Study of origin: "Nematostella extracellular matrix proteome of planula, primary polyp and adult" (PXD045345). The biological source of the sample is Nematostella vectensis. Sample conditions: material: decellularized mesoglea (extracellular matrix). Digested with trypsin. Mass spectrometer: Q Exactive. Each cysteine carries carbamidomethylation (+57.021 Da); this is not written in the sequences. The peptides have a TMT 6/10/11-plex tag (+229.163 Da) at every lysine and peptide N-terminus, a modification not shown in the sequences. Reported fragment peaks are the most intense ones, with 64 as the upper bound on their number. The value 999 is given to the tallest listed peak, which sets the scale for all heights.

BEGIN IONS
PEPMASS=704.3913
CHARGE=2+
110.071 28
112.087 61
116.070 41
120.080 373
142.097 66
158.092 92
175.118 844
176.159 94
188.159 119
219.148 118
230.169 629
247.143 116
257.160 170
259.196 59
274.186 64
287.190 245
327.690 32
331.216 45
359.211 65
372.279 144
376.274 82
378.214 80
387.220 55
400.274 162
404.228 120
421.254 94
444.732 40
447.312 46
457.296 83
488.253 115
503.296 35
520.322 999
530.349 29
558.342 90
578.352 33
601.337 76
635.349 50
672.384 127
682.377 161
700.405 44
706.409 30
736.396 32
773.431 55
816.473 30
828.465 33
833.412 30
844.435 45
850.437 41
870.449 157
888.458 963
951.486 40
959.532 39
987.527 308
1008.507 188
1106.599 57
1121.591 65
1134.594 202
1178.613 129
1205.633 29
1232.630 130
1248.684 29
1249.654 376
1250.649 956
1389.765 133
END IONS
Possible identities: {"GLGTNTDVFVR": "99%"}
Modified residues: only the fixed ones; Molecular formula: C59[13C]4H103N16[15N]O19; Share of listed intensity explained: 69%; Source protein: Peripheral plasma membrane protein CASK (NEMVEDRAFT_v1g209174, A7SAA1); Protein positions: 619-629; Taxon: Nematostella vectensis; Precursor neutral mass: 1406.768 Da
Peak assignments: [(520.322, "y4+"), (888.458, "b7+"), (175.118, "y1+"), (230.169, "tag ion"), (120.080, "imm F"), (987.527, "b8+"), (287.190, "b1+"), (1134.594, "b9+"), (1008.507, "y9+"), (257.160, "y2-NH3+"), (400.274, "b2+"), (870.449, "b7-H2O+"), (372.279, "a2+"), (672.384, "b5+"), (404.228, "y3-NH3+"), (219.148, "internal VF-CO"), (247.143, "internal VF"), (421.254, "y3+"), (158.092, "y1-NH3+"), (558.342, "b4+"), (457.296, "b3+"), (1121.591, "y10+"), (274.186, "y2+"), (112.087, "imm R-NH3"), (259.196, "a1+"), (1106.599, "a9+"), (773.431, "b6+"), (635.349, "y5+"), (850.437, "y7+"), (951.486, "y8+"), (959.532, "a8+"), (503.296, "y4-NH3+"), (736.396, "y6+"), (833.412, "y7-NH3+"), (530.349, "a4+")]